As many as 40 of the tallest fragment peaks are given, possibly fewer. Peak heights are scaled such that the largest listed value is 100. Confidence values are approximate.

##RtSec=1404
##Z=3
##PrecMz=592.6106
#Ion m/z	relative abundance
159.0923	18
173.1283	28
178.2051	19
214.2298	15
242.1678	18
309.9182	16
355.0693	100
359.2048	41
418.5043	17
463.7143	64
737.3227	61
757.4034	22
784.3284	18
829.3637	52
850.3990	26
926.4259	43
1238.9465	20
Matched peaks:
359.2048	y3 +PSR
829.3637	y7
926.4259	y8 +P
463.7143	y8++
737.3227	b7
850.3990	b8 +L
Match: GHIGDQELPPEEDPSR, 90%
Modifications: none
Elemental formula: C74H114N22O29
Theoretical neutral mass: 1774.8122 Da
Share of listed intensity explained: 50%
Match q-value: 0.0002
Source protein: Partitioning protein REP1 (REP1, P03871)
Location: 213-228
Species: Saccharomyces cerevisiae
Order not shown by the fragments: G1-E7, P10-D13, P14-R16

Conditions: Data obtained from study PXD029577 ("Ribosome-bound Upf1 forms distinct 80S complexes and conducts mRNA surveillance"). Taxon: Saccharomyces cerevisiae. Proteins were cut into peptides with trypsin.